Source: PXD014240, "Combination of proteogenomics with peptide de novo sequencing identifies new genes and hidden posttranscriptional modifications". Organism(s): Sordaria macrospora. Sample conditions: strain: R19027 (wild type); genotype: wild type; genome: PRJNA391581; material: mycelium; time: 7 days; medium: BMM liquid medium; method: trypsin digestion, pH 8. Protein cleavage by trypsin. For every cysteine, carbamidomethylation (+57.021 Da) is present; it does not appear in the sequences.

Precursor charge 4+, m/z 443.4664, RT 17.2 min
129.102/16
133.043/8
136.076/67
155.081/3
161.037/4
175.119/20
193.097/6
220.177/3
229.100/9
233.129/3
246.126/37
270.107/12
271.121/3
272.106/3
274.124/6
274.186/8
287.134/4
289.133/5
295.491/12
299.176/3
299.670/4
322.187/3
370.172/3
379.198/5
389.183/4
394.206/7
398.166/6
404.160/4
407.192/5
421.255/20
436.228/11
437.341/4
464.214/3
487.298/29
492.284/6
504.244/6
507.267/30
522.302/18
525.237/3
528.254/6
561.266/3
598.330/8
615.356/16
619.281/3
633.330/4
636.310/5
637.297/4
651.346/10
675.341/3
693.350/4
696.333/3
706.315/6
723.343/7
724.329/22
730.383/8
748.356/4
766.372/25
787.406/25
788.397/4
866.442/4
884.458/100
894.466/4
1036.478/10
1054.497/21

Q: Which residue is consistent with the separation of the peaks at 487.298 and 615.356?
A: Observed difference: 128.058. Matching residue: glutamine (Q). Residue mass: 128.059.

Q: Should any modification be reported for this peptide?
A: No, there is none to report.

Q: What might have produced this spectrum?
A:
- DKYPYGYPGDQPSKR: 99%

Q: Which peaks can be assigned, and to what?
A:
| m/z | ion |
|---|---|
| 136.076 | Imm-Y |
| 155.081 | PG internal |
| 175.119 | y1 |
| 270.107 | PGD internal |
| 295.491 | y8+++ |
| 299.176 | y5-H2O++ |
| 299.670 | y5-NH3++ |
| 379.198 | a3 |
| 389.183 | b3-H2O |
| 394.206 | y7++ |
| 398.166 | PGDQ internal |
| 407.192 | b3 |
| 487.298 | y4 |
| 504.244 | b4 |
| 598.330 | y5-NH3 |
| 615.356 | y5 |
| 696.333 | a6 |
| 706.315 | b6-H2O |
| 724.329 | b6 |
| 730.383 | y6 |
| 787.406 | y7 |
| 866.442 | y8-H2O |
| 884.458 | y8 |
Likely interfering peptide: CICKDETFVR (3+, m/z 443.21): b2 274.124, y2 274.186, y3 421.255, y4 522.302, y5 651.346, y6 766.372, y7 894.466, y8 1054.497